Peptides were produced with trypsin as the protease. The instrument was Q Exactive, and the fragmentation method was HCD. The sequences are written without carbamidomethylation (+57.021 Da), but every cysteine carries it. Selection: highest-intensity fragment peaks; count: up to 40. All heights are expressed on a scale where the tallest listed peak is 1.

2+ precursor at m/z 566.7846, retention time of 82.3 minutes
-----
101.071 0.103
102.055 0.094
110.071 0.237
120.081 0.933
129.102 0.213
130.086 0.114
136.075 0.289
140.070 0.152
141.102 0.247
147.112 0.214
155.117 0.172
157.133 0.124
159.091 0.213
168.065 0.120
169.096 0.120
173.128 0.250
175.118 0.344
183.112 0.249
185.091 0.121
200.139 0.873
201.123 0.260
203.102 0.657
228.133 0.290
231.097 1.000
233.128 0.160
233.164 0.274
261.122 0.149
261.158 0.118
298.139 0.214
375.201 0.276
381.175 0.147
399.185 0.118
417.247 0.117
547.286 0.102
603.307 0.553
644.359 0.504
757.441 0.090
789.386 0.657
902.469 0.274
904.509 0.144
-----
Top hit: TEIWGEIER
Match probability: 99%
Molecular formula: C50H77N13O17; Intensity explained: 35%; Stretches of unproven order: T1-E2, G5-E6, I7-E8
Matched peaks: immonium E at 102.06 | immonium W at 159.09 | y1 at 175.12 | a2 at 203.10 | b2 at 231.10 | y3 at 417.25 | y5 at 603.31 | y6 at 789.39 | y7 at 902.47